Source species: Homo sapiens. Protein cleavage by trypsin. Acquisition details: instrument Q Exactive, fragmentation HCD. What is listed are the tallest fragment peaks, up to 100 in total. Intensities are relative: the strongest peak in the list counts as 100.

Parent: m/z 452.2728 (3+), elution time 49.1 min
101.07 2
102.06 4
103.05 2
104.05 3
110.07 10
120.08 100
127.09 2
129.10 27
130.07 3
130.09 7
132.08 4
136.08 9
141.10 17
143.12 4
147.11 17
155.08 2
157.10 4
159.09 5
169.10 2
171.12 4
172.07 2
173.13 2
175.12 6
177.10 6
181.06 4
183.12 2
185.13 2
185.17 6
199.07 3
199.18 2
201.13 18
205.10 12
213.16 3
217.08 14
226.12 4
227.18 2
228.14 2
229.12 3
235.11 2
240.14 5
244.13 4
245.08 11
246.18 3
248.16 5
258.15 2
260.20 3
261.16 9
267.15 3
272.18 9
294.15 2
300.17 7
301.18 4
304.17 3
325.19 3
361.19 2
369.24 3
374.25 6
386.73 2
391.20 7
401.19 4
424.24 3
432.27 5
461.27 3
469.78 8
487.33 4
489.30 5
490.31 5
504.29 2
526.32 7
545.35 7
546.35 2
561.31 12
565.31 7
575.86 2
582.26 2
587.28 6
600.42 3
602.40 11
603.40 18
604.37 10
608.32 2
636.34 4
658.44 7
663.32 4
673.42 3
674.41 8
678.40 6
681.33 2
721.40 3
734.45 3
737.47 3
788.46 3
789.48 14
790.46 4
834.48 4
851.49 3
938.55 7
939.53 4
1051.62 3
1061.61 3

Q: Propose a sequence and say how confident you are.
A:
* FGVISNHLILNK (99%)

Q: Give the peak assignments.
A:
ion	m/z
y1	147.11
y2	261.16
y3	374.25
y4	487.33
y5	600.42
y6	737.47
y6 2+	369.24
y8	938.55
y8 2+	469.78
y9	1051.62
y9 2+	526.32
y10 2+	575.86
y11 2+	604.37
b2	205.10
b3	304.17
b5	504.29
y1-H2O	129.10
y1-NH3	130.09
y2-NH3	244.13
y7-NH3	834.48
y8-NH3 2+	461.27
a2	177.10
H immonium	110.07
F immonium	120.08